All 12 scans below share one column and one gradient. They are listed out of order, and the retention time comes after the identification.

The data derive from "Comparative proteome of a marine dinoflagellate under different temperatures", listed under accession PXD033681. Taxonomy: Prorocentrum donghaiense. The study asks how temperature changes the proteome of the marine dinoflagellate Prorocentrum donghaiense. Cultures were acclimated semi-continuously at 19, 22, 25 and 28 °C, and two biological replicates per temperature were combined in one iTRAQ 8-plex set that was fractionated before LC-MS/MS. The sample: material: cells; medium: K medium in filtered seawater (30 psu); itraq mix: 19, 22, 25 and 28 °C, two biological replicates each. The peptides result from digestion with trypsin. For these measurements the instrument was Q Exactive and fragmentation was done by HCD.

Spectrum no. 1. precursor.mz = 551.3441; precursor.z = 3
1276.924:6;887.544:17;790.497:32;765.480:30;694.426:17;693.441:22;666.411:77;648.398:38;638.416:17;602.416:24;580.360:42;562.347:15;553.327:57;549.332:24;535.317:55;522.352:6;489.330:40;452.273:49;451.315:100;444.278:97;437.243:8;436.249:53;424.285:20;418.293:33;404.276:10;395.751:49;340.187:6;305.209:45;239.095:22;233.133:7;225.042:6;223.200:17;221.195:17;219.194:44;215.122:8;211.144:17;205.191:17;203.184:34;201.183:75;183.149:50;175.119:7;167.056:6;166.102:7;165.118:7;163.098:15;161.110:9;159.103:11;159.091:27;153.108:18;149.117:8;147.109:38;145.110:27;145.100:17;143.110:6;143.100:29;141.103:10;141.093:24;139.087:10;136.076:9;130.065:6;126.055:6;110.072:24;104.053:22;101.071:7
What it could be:
1. (itraq8)-FTLVPPLEK(itraq8) (99%)
Fragment assignments: {"y1": 451.315, "y2": 580.360, "y3": 693.441, "y4": 790.497, "y4^2+": 395.751, "y5": 887.544, "y5^2+": 444.278, "b1": 452.273, "b2": 553.327, "b3": 666.411, "b4": 765.480, "y2-H2O": 562.347, "b2-H2O": 535.317, "b3-H2O": 648.398, "a1": 424.285, "a3": 638.416, "int(PL-CO)": 183.149, "int(PL)": 211.144, "int(PLE)": 340.187}
RT: 52.1 min

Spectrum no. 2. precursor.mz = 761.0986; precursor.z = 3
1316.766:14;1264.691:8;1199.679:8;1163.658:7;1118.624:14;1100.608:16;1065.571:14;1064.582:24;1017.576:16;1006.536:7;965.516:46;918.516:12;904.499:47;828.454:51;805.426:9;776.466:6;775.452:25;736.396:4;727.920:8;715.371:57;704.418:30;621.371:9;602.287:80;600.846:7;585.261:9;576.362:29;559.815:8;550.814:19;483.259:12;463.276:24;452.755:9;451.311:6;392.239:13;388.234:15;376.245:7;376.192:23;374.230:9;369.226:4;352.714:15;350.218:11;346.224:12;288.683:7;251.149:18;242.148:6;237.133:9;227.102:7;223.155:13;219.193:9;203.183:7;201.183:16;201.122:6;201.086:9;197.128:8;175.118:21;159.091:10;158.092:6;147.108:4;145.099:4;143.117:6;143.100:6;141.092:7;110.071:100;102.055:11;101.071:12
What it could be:
1. (itraq8)-SAIQAELTVVHLLPESGGR (99%)
Fragment assignments: {"y1": 175.118, "y4": 376.192, "y6": 602.287, "y7": 715.371, "y8": 828.454, "y9": 965.516, "y9^2+": 483.259, "y10": 1064.582, "y11": 1163.658, "y12": 1264.691, "b1": 392.239, "b2": 463.276, "b3": 576.362, "b4": 704.418, "b5": 775.452, "b6": 904.499, "b7": 1017.576, "b8": 1118.624, "b10": 1316.766, "y1-NH3": 158.092, "y6-NH3": 585.261, "b8-H2O": 1100.608, "b9-H2O": 1199.679, "int(AE)": 201.086, "int(TV)": 201.122, "int(HL-CO)": 223.155, "int(PE)": 227.102, "int(VH)": 237.133, "int(IQ)": 242.148, "int(HL)": 251.149, "int(VHL)": 350.218, "Q immonium": 101.071, "E immonium": 102.055, "H immonium": 110.071}
RT: 56.0 min

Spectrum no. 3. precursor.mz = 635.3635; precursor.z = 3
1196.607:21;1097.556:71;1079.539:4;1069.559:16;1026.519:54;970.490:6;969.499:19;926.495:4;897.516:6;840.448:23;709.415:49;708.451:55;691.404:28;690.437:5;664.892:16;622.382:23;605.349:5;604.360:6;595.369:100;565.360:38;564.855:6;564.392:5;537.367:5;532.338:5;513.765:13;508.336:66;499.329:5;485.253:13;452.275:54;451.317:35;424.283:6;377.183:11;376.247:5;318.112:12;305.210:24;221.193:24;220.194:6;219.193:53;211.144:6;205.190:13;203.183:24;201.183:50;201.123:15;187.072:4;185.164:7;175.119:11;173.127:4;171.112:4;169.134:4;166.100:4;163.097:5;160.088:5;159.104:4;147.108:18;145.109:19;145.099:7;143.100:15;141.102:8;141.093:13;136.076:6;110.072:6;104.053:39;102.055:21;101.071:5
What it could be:
1. (itraq8)-FLGSMEGAVLSGK(itraq8) (99%)
Fragment assignments: {"y1": 451.317, "y2": 508.336, "y3": 595.369, "y4": 708.451, "b1": 452.275, "b2": 565.360, "b3": 622.382, "b4": 709.415, "b5": 840.448, "b6": 969.499, "b7": 1026.519, "b8": 1097.556, "b9": 1196.607, "y4-H2O": 690.437, "b3-H2O": 604.360, "b4-H2O": 691.404, "b8-H2O": 1079.539, "a1": 424.283, "a2": 537.367, "a8": 1069.559, "int(LG)": 171.112, "int(LS-CO)": 173.127, "int(EG)": 187.072, "int(LS)": 201.123, "int(MEG)": 318.112, "E immonium": 102.055, "M immonium": 104.053, "whole tag": 305.210}
RT: 56.4 min

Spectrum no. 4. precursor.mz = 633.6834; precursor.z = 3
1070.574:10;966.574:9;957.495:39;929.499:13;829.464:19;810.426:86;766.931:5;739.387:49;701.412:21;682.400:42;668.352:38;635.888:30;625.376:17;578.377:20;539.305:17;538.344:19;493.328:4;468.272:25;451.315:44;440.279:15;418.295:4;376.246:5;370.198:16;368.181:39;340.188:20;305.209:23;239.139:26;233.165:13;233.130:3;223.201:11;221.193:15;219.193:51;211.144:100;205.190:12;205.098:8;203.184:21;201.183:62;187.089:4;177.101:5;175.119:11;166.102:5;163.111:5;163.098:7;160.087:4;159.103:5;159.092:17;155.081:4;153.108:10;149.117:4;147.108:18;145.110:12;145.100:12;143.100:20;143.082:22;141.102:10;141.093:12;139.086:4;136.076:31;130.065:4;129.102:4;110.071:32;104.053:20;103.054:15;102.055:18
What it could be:
1. (itraq8)-YAEAAFLFGSSK(itraq8) (99%)
Fragment assignments: {"y1": 451.315, "y2": 538.344, "y3": 625.376, "y4": 682.400, "y5": 829.464, "b1": 468.272, "b2": 539.305, "b3": 668.352, "b4": 739.387, "b5": 810.426, "b6": 957.495, "b7": 1070.574, "a1": 440.279, "a6": 929.499, "E immonium": 102.055, "Y immonium": 136.076, "whole tag": 305.209}
RT: 55.6 min

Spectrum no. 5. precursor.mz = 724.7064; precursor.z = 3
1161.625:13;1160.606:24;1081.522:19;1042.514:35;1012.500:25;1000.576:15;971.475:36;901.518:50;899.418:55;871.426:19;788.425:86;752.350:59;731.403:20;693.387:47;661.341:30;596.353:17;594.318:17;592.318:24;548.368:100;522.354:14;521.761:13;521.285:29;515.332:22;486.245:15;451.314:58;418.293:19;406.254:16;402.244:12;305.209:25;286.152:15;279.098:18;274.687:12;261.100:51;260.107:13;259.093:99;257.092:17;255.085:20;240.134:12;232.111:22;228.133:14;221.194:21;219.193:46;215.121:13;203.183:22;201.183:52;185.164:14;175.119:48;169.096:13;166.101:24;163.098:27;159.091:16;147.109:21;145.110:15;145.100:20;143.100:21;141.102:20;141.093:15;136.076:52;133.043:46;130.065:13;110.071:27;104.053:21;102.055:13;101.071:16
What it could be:
1. (itraq8)-TDAC(cam)FIC(cam)VIGSELVQR (99%)
Fragment assignments: {"y1": 175.119, "y3": 402.244, "y4": 515.332, "y6": 731.403, "y7": 788.425, "y8": 901.518, "y9": 1000.576, "y10": 1160.606, "b1": 406.254, "b2": 521.285, "b3": 592.318, "b4": 752.350, "b5": 899.418, "b6": 1012.500, "y2-NH3": 286.152, "a5": 871.426, "Q immonium": 101.071, "E immonium": 102.055, "C(cam) immonium": 133.043, "whole tag": 305.209}
RT: 57.3 min

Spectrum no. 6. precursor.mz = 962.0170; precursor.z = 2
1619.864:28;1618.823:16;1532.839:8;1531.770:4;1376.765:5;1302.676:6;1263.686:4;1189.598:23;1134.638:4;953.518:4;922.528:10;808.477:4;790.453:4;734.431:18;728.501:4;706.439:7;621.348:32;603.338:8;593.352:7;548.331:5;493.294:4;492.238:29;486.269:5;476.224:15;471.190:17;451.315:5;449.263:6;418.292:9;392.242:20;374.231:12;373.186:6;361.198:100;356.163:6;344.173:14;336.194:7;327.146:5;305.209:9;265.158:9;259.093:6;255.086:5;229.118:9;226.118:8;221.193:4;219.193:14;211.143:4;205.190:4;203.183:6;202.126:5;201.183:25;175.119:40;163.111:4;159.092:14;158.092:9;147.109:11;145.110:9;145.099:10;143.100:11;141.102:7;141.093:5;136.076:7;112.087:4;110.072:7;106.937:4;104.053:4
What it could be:
1. (itraq8)-STQLPQFLLDDWR (99%)
Fragment assignments: {"y1": 175.119, "y2": 361.198, "y3": 476.224, "y9": 1189.598, "y10": 1302.676, "y12": 1531.770, "b1": 392.242, "b2": 493.294, "b3": 621.348, "b4": 734.431, "y1-NH3": 158.092, "y2-NH3": 344.173, "b3-H2O": 603.338, "a3": 593.352, "a4": 706.439, "int(LP)": 211.143, "int(PQ)": 226.118, "int(LD)": 229.118, "int(PQF)": 373.186, "int(LPQF)": 486.269, "R-NH3 immonium": 112.087, "W immonium": 159.092, "whole tag": 305.209}
RT: 57.2 min

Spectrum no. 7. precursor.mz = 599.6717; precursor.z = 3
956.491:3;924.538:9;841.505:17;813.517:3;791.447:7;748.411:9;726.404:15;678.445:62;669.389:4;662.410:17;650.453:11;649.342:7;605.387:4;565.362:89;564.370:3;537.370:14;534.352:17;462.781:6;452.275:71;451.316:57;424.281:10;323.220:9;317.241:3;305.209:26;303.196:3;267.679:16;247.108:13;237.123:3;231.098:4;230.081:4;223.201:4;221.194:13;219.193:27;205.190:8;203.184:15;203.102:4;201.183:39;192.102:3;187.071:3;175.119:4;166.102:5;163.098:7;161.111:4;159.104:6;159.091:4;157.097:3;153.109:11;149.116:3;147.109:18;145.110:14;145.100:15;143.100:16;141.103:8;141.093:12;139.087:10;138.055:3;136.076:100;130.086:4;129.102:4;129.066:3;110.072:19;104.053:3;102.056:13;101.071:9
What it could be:
1. (itraq8)-FLIYTEGAM(ox)K(itraq8) (99%)
Fragment assignments: {"y1": 451.316, "y3": 669.389, "y4": 726.404, "y6": 956.491, "b1": 452.275, "b2": 565.362, "b3": 678.445, "b4": 841.505, "y2-CH4SO": 534.352, "y3-CH4SO": 605.387, "y4-CH4SO": 662.410, "y5-CH4SO": 791.447, "b5-H2O": 924.538, "a1": 424.281, "a2": 537.370, "a3": 650.453, "a4": 813.517, "int(GA-CO)": 101.071, "int(GA)": 129.066, "int(EG)": 187.071, "int(TE-CO)": 203.102, "int(TE)": 231.098, "E immonium": 102.056, "M immonium": 104.053, "Y immonium": 136.076, "whole tag": 305.209}
RT: 49.7 min

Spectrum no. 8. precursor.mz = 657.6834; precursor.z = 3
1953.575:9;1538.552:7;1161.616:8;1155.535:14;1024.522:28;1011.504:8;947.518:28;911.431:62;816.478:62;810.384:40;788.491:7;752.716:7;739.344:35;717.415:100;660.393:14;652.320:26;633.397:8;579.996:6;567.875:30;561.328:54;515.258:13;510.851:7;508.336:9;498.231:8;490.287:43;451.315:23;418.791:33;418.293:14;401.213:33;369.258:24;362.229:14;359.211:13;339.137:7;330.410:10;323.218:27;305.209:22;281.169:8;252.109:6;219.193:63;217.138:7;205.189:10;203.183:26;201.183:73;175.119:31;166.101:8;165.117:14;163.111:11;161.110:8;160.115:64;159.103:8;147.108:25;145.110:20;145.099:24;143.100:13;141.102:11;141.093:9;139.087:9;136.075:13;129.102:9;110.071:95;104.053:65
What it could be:
1. (itraq8)-GQAVGVMITASHNPER (99%)
Fragment assignments: {"y1": 175.119, "y3": 401.213, "y4": 515.258, "y5": 652.320, "y6": 739.344, "y7": 810.384, "y8": 911.431, "y9": 1024.522, "y10": 1155.535, "b1": 362.229, "b2": 490.287, "b3": 561.328, "b4": 660.393, "b5": 717.415, "b6": 816.478, "b7": 947.518, "y4-NH3": 498.231, "a6": 788.491, "int(HN)": 252.109, "int(SHN)": 339.137, "M immonium": 104.053, "H immonium": 110.071, "whole tag": 305.209}
RT: 29.4 min

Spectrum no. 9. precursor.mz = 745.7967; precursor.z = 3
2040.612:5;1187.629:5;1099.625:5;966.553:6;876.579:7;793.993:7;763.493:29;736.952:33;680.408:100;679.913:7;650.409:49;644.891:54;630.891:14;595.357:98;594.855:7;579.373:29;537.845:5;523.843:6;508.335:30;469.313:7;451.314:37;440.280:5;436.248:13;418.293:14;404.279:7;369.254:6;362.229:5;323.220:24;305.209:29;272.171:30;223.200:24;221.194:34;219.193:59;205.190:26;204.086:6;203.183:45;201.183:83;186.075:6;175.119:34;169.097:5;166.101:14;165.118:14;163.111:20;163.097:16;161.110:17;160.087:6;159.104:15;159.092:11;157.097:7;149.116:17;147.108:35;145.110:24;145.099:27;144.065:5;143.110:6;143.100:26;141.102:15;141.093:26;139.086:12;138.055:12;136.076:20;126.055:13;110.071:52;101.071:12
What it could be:
1. (itraq8)-K(itraq8)VTHDVALIAAGK(itraq8) (90%)
Fragment assignments: {"y1": 451.314, "y2": 508.335, "y3": 579.373, "y4": 650.409, "y5": 763.493, "y6": 876.579, "y8^2+": 523.843, "b1^2+": 369.254, "b3^2+": 469.313, "b4^2+": 537.845, "b5^2+": 595.357, "b6^2+": 644.891, "b7^2+": 680.408, "b8^2+": 736.952, "H immonium": 110.071, "whole tag": 305.209}
RT: 33.6 min

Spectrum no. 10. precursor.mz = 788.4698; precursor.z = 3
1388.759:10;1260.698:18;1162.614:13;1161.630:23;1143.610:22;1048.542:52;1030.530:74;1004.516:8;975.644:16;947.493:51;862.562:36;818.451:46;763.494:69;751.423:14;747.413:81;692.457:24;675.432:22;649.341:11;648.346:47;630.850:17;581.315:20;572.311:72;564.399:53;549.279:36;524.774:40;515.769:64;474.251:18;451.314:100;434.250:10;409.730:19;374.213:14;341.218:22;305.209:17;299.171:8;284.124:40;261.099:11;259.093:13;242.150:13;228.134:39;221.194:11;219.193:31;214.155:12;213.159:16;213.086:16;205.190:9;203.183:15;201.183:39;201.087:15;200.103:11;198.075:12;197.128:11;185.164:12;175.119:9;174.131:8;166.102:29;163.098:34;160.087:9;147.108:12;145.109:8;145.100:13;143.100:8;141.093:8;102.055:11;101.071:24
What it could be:
1. (itraq8)-EDIVAETVVQLVAQLK(itraq8) (95%)
Fragment assignments: {"y1": 451.314, "y2": 564.399, "y3": 692.457, "y4": 763.494, "y5": 862.562, "y6": 975.644, "b1": 434.250, "b2": 549.279, "b8": 1161.630, "b9": 1260.698, "b10": 1388.759, "y3-NH3": 675.432, "b8-H2O": 1143.610, "int(VAQ)": 299.171, "int(VQL)": 341.218, "Q immonium": 101.071, "E immonium": 102.055, "whole tag": 305.209}
RT: 58.6 min

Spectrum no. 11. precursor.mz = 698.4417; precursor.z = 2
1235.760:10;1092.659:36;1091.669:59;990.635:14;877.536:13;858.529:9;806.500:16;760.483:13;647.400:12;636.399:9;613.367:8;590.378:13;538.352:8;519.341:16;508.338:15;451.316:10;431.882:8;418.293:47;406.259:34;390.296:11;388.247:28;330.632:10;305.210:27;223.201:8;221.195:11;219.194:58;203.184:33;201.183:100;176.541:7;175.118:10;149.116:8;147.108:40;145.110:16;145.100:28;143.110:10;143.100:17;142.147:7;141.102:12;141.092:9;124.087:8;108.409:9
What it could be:
1. (itraq8)-TLAGLQGK(itraq8) (99%)
Fragment assignments: {"y1": 451.316, "y2": 508.338, "y3": 636.399, "y5": 806.500, "y6": 877.536, "b1": 406.259, "b2": 519.341, "b3": 590.378, "b4": 647.400, "b5": 760.483, "whole tag": 305.210}
RT: 22.5 min

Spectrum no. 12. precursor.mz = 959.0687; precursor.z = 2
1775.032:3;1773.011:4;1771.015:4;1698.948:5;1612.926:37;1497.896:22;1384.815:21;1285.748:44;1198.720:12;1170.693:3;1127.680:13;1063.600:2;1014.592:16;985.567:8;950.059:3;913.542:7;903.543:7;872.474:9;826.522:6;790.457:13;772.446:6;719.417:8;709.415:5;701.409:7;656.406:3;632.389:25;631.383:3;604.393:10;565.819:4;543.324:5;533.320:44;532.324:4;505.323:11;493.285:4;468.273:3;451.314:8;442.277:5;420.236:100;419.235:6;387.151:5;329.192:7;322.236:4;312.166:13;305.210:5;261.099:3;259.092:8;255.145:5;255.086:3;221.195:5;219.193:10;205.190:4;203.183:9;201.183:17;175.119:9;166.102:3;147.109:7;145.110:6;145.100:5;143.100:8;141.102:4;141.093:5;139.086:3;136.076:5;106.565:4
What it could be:
1. (itraq8)-DLVSALTSGLLTIGPR (99%)
Fragment assignments: {"y1": 175.119, "y3": 329.192, "y4": 442.277, "y5": 543.324, "y6": 656.406, "y8": 826.522, "y9": 913.542, "y10": 1014.592, "y11": 1127.680, "y12": 1198.720, "y13": 1285.748, "y14": 1384.815, "y15": 1497.896, "b1": 420.236, "b2": 533.320, "b3": 632.389, "b4": 719.417, "b5": 790.457, "b6": 903.543, "y2-NH3": 255.145, "y3-NH3": 312.166, "b4-H2O": 701.409, "b5-H2O": 772.446, "a2": 505.323, "a3": 604.393, "prec-H2O^2+": 950.059, "whole tag": 305.210}
RT: 58.0 min